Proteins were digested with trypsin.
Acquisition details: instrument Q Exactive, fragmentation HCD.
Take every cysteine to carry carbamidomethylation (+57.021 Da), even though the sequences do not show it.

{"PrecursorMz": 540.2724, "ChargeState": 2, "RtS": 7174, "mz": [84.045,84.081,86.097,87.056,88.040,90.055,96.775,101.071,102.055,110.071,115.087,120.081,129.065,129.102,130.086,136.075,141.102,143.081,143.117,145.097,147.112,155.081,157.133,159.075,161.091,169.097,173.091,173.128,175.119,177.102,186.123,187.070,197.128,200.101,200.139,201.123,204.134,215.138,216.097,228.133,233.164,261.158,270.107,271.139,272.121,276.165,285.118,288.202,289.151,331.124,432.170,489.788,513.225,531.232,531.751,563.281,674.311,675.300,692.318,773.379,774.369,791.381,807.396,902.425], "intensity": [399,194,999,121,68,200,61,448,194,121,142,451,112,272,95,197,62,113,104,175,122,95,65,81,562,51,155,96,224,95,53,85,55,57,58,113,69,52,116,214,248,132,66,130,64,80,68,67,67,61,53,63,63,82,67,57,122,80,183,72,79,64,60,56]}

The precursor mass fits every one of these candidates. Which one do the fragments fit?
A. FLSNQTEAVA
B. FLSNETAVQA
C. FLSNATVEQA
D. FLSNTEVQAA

FLSNTEVQAA, choice D. Matches among the b and y ions: 2 for A, 3 for B, 2 for C and 7 for D.

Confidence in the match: 0.99
Labelled peaks:
90.055 → y1
161.091 → y2
289.151 → y3
261.158 → b2
563.281 → b5
692.318 → b6
791.381 → b7
143.081 → y2-H2O
271.139 → y3-H2O
272.121 → y3-NH3
674.311 → b6-H2O
675.300 → b6-NH3
773.379 → b7-H2O
774.369 → b7-NH3
902.425 → b8-NH3
233.164 → a2
531.751 → parent-NH3++
432.170 → internal SNTE
84.045 → Imm-E-H2O
86.097 → Imm-L/I
87.056 → Imm-N
101.071 → Imm-Q
102.055 → Imm-E
120.081 → Imm-F